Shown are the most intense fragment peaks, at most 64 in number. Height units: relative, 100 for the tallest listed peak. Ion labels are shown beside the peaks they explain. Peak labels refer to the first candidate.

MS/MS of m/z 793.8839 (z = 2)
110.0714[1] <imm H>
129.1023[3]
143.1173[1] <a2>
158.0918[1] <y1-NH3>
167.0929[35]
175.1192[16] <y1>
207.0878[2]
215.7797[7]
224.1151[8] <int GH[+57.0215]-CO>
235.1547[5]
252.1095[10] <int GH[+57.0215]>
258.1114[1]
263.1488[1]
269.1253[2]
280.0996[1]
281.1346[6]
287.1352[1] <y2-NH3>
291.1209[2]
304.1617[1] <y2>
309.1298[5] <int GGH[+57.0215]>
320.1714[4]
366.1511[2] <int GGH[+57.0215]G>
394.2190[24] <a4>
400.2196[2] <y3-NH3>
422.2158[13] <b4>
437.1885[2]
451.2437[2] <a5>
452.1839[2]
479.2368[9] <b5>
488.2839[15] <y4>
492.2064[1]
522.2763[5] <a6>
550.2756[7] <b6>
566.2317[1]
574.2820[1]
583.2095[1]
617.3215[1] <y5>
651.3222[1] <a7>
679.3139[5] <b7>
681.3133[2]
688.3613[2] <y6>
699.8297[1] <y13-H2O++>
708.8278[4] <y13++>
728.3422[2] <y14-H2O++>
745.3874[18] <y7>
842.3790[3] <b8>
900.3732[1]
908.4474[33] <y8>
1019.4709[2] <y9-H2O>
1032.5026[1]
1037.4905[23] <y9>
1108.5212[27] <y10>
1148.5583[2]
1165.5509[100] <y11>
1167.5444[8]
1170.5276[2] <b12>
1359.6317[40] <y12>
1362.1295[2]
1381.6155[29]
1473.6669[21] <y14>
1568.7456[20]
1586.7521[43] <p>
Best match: IGGH[+57.0215]GAEYGAEALER, 0.50 or [+57.0215]-IGGHGAEYGAEALER, 0.35

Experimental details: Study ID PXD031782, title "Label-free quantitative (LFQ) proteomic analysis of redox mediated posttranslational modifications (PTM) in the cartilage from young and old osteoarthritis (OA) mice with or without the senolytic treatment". Source organism: Mus musculus. Sample details: strain: C57BL/6; material: knee joint cartilage; health: osteoarthritis (anterior cruciate ligament transection). Protease for the digest: trypsin. The mass spectrometer was Q Exactive HF.